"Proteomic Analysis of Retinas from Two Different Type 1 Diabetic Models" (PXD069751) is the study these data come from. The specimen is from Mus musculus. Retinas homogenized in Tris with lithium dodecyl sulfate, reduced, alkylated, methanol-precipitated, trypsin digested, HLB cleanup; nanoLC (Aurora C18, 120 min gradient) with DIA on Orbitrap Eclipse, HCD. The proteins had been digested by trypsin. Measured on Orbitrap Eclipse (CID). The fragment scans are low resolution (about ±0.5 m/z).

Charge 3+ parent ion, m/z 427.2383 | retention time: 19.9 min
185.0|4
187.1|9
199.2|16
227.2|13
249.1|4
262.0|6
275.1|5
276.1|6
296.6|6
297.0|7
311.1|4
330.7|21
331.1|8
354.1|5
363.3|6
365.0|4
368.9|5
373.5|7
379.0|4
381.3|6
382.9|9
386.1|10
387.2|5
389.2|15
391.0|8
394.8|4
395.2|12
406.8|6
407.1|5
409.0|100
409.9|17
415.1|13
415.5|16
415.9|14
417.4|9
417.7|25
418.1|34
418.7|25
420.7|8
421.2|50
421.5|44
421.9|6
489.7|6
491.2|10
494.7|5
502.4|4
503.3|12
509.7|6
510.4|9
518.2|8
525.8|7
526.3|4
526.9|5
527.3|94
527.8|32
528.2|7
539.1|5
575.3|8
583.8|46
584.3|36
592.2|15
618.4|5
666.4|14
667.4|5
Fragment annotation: a2 at 199.2, b2 at 227.2, y2 at 275.1, y3-H2O or b8-H2O^2+ at 386.1, b8^2+ at 395.2, precursor-H2O^3+ at 421.5, y4 at 491.2, b10^2+ at 503.3, y10^2+ at 527.3, y11^2+ at 583.8, y5 at 592.2
Proposed peptide: ILGHGPLTSEQK
Match confidence: 0.99
Modified residues: none | Chemical formula: C56H94N16O18 | Calculated mass: 1278.6932 Da | Precursor mass error: -0.1 ppm | Matched intensity: 30% | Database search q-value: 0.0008 | Protein: Odorant-binding protein 1a (Obp1a, Q9D3H2) | Neutral mass: 1278.693 Da | Cleavage: one end was not made by the enzyme | Order not fixed by the main ion series: G3-L7, S9-E10, Q11-K12